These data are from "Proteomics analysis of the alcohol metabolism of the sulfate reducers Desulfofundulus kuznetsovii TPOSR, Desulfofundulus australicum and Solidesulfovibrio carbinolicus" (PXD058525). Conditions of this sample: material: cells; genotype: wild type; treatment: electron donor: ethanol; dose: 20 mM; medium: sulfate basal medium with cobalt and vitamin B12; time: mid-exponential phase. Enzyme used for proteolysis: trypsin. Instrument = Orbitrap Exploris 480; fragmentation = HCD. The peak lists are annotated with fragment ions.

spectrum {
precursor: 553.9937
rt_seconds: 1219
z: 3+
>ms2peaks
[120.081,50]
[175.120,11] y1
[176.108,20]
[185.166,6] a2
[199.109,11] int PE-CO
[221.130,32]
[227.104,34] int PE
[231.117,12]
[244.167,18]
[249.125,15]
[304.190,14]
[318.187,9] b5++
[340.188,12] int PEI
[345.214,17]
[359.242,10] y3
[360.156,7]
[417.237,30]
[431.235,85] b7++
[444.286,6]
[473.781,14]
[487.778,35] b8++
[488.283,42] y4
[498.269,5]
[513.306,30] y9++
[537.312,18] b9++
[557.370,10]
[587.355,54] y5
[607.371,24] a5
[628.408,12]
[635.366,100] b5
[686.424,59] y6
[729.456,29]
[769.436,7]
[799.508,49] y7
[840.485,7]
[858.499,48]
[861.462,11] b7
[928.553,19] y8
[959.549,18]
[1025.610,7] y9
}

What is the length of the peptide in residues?
A total of 14 residues.

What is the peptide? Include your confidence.
#1 VLREHPEIVVEAIR | 0.99

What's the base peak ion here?
Peak at m/z 635.366, assigned b5: the first 5 residues (VLREH), charge 1+.

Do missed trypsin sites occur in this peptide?
Uncut after R3; total 1.